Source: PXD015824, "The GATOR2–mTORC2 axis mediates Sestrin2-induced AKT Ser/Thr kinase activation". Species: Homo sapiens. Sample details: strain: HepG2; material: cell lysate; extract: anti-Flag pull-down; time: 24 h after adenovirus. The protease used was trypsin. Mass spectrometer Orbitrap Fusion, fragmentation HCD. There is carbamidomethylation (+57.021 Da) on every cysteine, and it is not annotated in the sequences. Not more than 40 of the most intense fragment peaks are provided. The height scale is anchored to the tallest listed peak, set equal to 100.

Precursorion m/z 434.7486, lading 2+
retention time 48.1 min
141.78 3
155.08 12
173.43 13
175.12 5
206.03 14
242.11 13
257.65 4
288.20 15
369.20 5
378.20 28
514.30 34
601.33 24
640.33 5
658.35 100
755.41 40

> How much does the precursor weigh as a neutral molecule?
Evaluating 2 × (m/z − 1.00728) gives 867.483 Da.

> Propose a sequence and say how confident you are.
1) IPGSPEIR, near certain, 99%

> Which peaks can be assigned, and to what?
int PG (155.08); y1 (175.12); int PGS (242.11); y4(2+) (257.65); y2 (288.20); y7-H2O(2+) (369.20); y7(2+) (378.20); y4 (514.30); y5 (601.33); y6-H2O (640.33); y6 (658.35); y7 (755.41)

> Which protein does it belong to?
Insulin-like growth factor-binding protein 1 (IGFBP1, P08833), residues 239 to 246.

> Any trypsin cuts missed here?
No missed sites.